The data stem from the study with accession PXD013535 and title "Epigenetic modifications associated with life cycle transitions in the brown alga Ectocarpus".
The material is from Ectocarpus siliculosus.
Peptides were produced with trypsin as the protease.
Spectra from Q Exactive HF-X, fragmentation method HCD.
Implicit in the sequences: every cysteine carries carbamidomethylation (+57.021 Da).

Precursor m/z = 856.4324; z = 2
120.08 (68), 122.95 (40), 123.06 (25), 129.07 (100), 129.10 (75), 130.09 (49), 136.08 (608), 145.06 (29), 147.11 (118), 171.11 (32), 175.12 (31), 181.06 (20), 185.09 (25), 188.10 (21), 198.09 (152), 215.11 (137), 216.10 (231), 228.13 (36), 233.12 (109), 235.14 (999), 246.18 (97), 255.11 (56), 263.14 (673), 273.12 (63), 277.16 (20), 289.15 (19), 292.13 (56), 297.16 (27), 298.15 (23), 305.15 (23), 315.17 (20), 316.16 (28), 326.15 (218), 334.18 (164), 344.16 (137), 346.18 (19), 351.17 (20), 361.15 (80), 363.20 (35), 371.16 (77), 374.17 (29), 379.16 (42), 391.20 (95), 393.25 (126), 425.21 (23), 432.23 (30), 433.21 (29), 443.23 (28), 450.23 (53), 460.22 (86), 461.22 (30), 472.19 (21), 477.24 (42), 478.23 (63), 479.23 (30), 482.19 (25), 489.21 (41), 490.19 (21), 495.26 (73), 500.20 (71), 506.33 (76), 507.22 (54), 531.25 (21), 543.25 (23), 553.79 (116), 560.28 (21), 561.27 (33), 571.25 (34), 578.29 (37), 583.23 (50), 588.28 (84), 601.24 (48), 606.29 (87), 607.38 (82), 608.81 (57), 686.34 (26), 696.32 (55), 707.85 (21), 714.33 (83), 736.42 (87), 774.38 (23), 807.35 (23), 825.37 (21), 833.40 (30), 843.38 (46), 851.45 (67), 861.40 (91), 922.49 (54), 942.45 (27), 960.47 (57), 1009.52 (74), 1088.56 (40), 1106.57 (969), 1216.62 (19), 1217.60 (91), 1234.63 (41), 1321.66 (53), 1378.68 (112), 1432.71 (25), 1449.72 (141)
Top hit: YVAGSQPSADETLFVK
Est. probability: 99%
Mass error: +2.2 ppm; Backbone bonds with an ion: 14 of 15; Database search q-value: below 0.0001; Species: Ectocarpus siliculosus; Order not shown by the fragments: Y1-V2
Labelled peaks: 147.11 y1, 246.18 y2, 393.25 y3, 506.33 y4, 607.38 y5, 736.42 y6, 851.45 y7, 922.49 y8, 1009.52 y9, 1106.57 y10, 553.79 y10++, 1234.63 y11, 1321.66 y12, 1378.68 y13, 1449.72 y14, 263.14 b2, 334.18 b3, 391.20 b4, 478.23 b5, 606.29 b6, 129.10 y1-H2O, 130.09 y1-NH3, 1088.56 y10-H2O, 1216.62 y11-H2O, 1217.60 y11-NH3, 608.81 y11-H2O++, 1432.71 y14-NH3, 316.16 b3-H2O, 460.22 b5-H2O, 588.28 b6-H2O, 235.14 a2, 363.20 a4, 450.23 a5, 578.29 a6, 129.07 AG internal, 145.06 GS internal, 171.11 VA internal, 185.09 PS internal, 188.10 SQ-CO internal, 198.09 SQ-H2O internal, 216.10 SQ internal, 228.13 VAG internal, 255.11 GSQ-H2O internal, 273.12 GSQ internal, 315.17 VAGS internal, 344.16 AGSQ internal, 371.16 PSAD internal, 500.20 PSADE internal, 601.24 PSADET internal, 120.08 Imm-F, 136.08 Imm-Y